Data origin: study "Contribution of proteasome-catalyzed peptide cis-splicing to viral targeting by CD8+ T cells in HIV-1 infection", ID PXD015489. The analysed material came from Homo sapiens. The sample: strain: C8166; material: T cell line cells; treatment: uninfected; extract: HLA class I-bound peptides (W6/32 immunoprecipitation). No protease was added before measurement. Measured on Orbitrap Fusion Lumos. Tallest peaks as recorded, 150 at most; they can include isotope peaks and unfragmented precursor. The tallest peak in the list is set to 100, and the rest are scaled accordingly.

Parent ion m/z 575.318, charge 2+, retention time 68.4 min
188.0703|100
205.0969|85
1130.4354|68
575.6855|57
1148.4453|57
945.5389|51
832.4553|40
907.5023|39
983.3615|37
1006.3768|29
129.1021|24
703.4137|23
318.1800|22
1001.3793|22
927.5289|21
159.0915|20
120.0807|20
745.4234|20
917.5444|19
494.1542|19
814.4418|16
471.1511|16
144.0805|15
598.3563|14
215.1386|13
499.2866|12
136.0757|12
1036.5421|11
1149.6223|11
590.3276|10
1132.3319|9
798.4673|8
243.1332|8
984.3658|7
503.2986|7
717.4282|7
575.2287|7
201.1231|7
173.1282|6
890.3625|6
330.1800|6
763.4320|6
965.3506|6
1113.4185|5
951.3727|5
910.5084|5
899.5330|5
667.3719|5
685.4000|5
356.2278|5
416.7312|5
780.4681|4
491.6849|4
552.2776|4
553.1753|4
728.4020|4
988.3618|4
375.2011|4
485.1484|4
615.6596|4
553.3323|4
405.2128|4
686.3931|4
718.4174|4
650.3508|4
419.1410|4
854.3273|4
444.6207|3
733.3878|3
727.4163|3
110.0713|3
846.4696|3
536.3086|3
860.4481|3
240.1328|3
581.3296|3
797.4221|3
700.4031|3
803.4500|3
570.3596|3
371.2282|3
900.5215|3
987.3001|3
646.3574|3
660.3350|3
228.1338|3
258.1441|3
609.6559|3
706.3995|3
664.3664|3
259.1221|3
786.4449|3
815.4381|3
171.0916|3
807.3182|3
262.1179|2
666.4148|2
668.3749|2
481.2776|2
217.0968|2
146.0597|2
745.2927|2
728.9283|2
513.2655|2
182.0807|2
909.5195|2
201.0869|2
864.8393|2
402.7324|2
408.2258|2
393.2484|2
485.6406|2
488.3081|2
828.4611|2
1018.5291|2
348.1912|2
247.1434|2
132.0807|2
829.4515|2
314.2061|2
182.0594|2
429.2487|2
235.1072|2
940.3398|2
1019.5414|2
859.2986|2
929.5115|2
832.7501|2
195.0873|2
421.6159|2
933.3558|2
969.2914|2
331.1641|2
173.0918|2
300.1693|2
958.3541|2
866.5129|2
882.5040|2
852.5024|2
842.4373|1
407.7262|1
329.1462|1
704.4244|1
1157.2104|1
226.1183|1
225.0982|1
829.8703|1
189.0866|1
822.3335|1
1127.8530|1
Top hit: LEKQVFSLW
Certainty: 99%
Monoisotopic mass: 1148.6230 Da
Protein match: Protein SFI1 homolog (SFI1, A8K8P3)
Taxon: Homo sapiens
Order not fixed by the main ion series: none
Labelled peaks: 205.0969 [y1+], 318.1800 [y2+], 405.2128 [y3+], 552.2776 [y4+], 907.5023 [y7+], 1036.5421 [y8+], 243.1332 [b2+], 371.2282 [b3+], 499.2866 [b4+], 598.3563 [b5+], 745.4234 [b6+], 832.4553 [b7+], 416.7312 [b7++], 945.5389 [b8+], 300.1693 [y2-H2O+], 1018.5291 [y8-H2O+], 481.2776 [b4-H2O+], 581.3296 [b5-NH3+], 727.4163 [b6-H2O+], 728.4020 [b6-NH3+], 814.4418 [b7-H2O+], 407.7262 [b7-H2O++], 927.5289 [b8-H2O+], 215.1386 [a2+], 570.3596 [a5+], 717.4282 [a6+], 917.5444 [a8+], 1149.6223 [precursor+], 330.1800 [FSL-H2O internal], 348.1912 [FSL internal], 356.2278 [KQV internal], 375.2011 [QVF internal], 503.2986 [KQVF internal], 120.0807 [imm(F)], 159.0915 [imm(W)], 815.4381 [b7-H2O+ isotope], 1019.5414 [y8-H2O+ isotope]